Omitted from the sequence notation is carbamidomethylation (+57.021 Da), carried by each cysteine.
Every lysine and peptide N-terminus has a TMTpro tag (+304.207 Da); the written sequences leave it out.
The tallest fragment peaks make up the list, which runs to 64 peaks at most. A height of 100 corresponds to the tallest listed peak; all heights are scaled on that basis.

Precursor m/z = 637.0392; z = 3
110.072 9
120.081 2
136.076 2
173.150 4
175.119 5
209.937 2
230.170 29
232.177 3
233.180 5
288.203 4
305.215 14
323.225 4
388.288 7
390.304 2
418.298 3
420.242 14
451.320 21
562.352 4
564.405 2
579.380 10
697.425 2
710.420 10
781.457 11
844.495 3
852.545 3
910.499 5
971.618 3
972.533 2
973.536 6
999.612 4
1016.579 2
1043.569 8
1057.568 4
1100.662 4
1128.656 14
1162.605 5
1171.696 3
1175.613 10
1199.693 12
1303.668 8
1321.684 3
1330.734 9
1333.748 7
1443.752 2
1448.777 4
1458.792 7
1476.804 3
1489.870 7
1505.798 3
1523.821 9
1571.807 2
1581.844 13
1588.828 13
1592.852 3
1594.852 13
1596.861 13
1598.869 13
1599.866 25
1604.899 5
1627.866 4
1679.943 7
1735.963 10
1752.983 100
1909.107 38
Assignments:
* 451.320 = y1 +K
* 579.380 = y2 +Q
* 710.420 = y3 +M
* 781.457 = y4 +A
* 910.499 = y5 +E
* 1057.568 = y6 +F
* 1489.870 = y7 +K
* 420.242 = b1 +D
* 852.545 = b2 +K
* 999.612 = b3 +F
* 1128.656 = b4 +E
* 1199.693 = b5 +A
* 1330.734 = b6 +M
* 1458.792 = b7 +Q
* 562.352 = y2-17
* 971.618 = a3
* 1100.662 = a4
* 1171.696 = a5
* 1909.107 = prec
* 120.081 = immonium F
* 305.215 = cleaved tag
ID: DKFEAMQK (almost certain, 99%)
Formula: C67[13C]21H144N14[15N]6O23S; Calculated mass: 1908.0961 Da; Mass error: -0.1 ppm; Bonds covered: 7 of 7; Protein: Nexilin (NEXN, A0A9F2NHB9); Protein positions: 33-40; Organism: Python bivittatus; Precursor neutral mass: 1908.096 Da; Residues whose order the peaks leave open: none

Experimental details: Sample species: Python bivittatus. Recorded for this sample: material: heart ventricle tissue; mixed: pooled feeding timepoints (TMT multiplex). Enzyme used for proteolysis: trypsin. Spectra from Q Exactive HF-X. Processing: isotope clusters collapsed and converted to charge 1; other peaks left as measured.